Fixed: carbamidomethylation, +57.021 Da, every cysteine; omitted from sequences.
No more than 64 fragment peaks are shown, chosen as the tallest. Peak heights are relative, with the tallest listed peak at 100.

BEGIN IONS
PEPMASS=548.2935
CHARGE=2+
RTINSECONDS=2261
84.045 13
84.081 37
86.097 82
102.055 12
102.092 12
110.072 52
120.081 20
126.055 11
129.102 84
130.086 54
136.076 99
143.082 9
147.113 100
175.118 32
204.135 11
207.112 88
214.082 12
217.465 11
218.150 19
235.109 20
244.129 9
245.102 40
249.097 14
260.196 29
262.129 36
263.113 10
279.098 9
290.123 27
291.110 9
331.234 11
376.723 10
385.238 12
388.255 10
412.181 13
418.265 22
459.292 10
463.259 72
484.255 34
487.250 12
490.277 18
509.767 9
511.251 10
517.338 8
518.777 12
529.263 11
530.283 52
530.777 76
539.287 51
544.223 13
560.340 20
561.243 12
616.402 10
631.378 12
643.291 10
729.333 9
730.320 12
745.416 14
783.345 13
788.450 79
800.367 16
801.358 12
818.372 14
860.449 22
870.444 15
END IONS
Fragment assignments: 147.113 y1 +K | 260.196 y2 +I | 331.234 y3 +A | 418.265 y4 +S | 517.338 y5 +V | 616.402 y6 +V | 788.450 y8 +GD | 463.259 y9^2 +H | 129.102 y1-18 | 130.086 y1-17 | 290.123 b2-18 | 291.110 b2-17 | 561.243 b5-18 | 818.372 b8-18 | 143.082 a1 | 539.287 parent-18^2 | 84.045 Imm-Q-17 | 84.081 Imm-K-17 | 86.097 Imm-L/I | 110.072 Imm-H
Best candidate: (ac)-QHGDVVSAIK (prob. 80%)

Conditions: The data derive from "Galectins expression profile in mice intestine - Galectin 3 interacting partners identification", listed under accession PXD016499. The material is from Mus musculus. The protease here was trypsin. These are HCD spectra.